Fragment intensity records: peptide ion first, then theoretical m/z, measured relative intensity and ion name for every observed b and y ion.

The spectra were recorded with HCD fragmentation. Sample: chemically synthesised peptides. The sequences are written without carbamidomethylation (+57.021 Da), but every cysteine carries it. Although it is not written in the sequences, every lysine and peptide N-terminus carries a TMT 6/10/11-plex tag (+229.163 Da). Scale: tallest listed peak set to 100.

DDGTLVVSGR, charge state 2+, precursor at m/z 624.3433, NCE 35
731.377  100% [b5];
788.462  94% [y8];
460.224  84% [b2];
830.446  77% [b6];
175.119  59% [y1];
618.293  53% [b4];
345.197  42% [b1];
903.489  41% [y9];
929.514  23% [b7];
418.241  21% [y4];
319.172  18% [y3];
232.140  13% [y2];
517.309  12% [y5];
630.393  11% [y6];
1016.546  7% [b8]

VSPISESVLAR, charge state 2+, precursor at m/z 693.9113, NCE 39
329.239  100% [b1];
175.119  93% [y1];
1058.584  69% [y10];
416.271  67% [b2];
971.552  54% [y9];
545.341  47% [y5];
626.407  40% [b4];
929.514  39% [b7];
1028.583  27% [b8];
842.482  23% [b6];
761.415  19% [y7];
713.440  16% [b5];
246.156  12% [y2];
1212.704  10% [b10];
359.240  9% [y3];
674.383  9% [y6];
1141.667  9% [b9];
874.499  7% [y8];
458.309  6% [y4];
513.323  2% [b3]

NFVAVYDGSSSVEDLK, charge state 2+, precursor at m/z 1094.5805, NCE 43
344.213  100% [b1];
491.282  93% [b2];
590.350  63% [b3];
661.387  61% [b4];
489.360  56% [y2];
376.276  41% [y1];
760.456  16% [b5];
604.387  11% [y3];
733.429  9% [y4];
1038.546  5% [b7];
1150.615  4% [y9];
832.498  3% [y5];
919.530  3% [y6];
923.519  3% [b6];
1006.562  3% [y7];
1095.567  2% [b8];
1265.642  1% [y10];
1428.706  1% [y11]

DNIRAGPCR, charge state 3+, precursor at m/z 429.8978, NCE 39
428.746  100% [b6²⁺];
175.119  92% [y1];
459.240  90% [b2];
560.261  77% [y5];
472.248  66% [y8²⁺];
489.224  51% [y4];
345.197  39% [b1];
557.287  30% [b8²⁺];
364.716  28% [b4²⁺];
572.324  23% [b3];
432.202  18% [y3];
216.605  11% [y3²⁺];
415.227  11% [y7²⁺];
477.272  8% [b7²⁺];
335.150  7% [y2];
245.116  5% [y4²⁺];
358.685  5% [y6²⁺];
400.235  5% [b5²⁺]

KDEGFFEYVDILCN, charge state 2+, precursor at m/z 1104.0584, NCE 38
844.932  100% [b10²⁺];
656.353  65% [b7²⁺];
737.885  34% [b8²⁺];
293.091  14% [y2];
702.455  10% [b2];
787.419  10% [b9²⁺];
1311.698  8% [b7];
1035.588  5% [b5];
587.428  4% [b1];
1688.857  4% [b10];
831.498  3% [b3];
888.519  3% [b4];
1182.656  3% [b6];
406.175  2% [y3];
901.474  2% [b11²⁺];
1474.762  2% [b8]

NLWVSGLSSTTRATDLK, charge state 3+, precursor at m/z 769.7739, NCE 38
344.213  100% [b1];
457.297  73% [b2];
489.360  65% [y2];
376.276  64% [y1];
643.377  55% [b3];
742.445  28% [b4];
886.498  25% [b6];
776.472  20% [y5];
705.434  18% [y4];
909.981  15% [b15²⁺];
832.973  14% [y14²⁺];
604.387  13% [y3];
829.477  13% [b5];
926.012  12% [y15²⁺];
1565.870  12% [y13];
783.438  11% [y13²⁺];
982.554  9% [y16²⁺];
999.582  9% [b7];
1308.732  9% [y10];
1664.938  8% [y14];
1086.615  6% [b8];
766.425  4% [b12²⁺];
1478.838  4% [y12];
466.790  3% [y6²⁺];
611.354  3% [y9²⁺];
654.870  3% [y10²⁺];
739.922  3% [y12²⁺];
852.468  3% [b14²⁺];
517.314  2% [y7²⁺]

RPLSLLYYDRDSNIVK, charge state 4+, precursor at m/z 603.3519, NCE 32
751.396  100% [y10²⁺];
475.344  88% [y2];
376.276  82% [y1];
530.819  52% [y7²⁺];
669.864  46% [y9²⁺];
675.885  44% [b9²⁺];
807.938  38% [y11²⁺];
455.308  29% [b6²⁺];
541.302  25% [b11³⁺];
608.326  23% [b13³⁺];
536.839  20% [b7²⁺];
398.766  18% [b5²⁺];
864.480  18% [y12²⁺];
646.021  17% [b14³⁺];
911.986  15% [b13²⁺];
679.044  14% [b15³⁺];
588.428  13% [y3];
968.528  13% [b14²⁺];
342.224  12% [b4²⁺];
618.371  11% [b8²⁺];
502.959  10% [b10³⁺];
588.333  10% [y8²⁺];
789.503  10% [y5];
1018.062  9% [b15²⁺];
193.639  7% [b1²⁺];
702.471  6% [y4];
907.996  6% [y13²⁺];
1013.065  5% [y15²⁺];
238.176  4% [y2²⁺];
386.271  4% [b1];
796.524  4% [b5];
909.608  4% [b6];
570.312  3% [b12³⁺];
811.449  3% [b11²⁺];
298.708  2% [b3²⁺]

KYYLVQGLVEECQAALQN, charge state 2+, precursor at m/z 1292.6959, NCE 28
1106.098  100% [b15²⁺];
1162.640  66% [b16²⁺];
1070.579  62% [b14²⁺];
1226.669  54% [b17²⁺];
1035.061  29% [b13²⁺];
1125.707  17% [b5];
1253.766  14% [b6];
261.119  12% [y2];
1522.940  11% [b9];
1026.639  10% [b4];
891.016  9% [b11²⁺];
761.974  8% [b9²⁺];
826.495  8% [b10²⁺];
971.031  8% [b12²⁺];
374.203  7% [y3];
587.428  7% [b1];
1423.871  7% [b8];
516.278  6% [y5];
804.367  6% [y7];
913.555  6% [b3];
445.241  5% [y4];
644.336  4% [y6];
750.491  4% [b2];
1651.982  4% [b10];
1310.787  3% [b7];
1781.025  3% [b11];
933.409  2% [y8];
1161.521  2% [y10];
1331.626  2% [y12];
1459.685  2% [y13]